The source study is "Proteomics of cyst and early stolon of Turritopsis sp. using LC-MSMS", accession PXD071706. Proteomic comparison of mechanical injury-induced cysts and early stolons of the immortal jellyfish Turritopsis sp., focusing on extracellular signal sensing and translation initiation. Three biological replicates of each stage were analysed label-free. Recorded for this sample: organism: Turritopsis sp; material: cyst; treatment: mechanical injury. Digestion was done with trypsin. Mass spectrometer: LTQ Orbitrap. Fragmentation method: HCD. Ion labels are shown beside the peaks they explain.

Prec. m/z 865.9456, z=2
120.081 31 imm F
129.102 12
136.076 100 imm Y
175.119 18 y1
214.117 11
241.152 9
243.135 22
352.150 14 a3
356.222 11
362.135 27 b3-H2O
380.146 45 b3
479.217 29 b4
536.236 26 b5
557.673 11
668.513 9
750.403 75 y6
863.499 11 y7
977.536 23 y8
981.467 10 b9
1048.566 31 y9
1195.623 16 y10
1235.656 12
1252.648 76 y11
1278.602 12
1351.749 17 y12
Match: [Acetyl]-SSYVGFANLPNQVHR (0.90)
Modifications: acetylation on the N-terminus | Calculated mass: 1729.8536 Da | Precursor error: +13.3 ppm | Bond coverage: 8 of 14 | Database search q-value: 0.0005 | Precursor neutral mass: 1729.877 Da | Order taken from the database: S1-Y3, P10-H14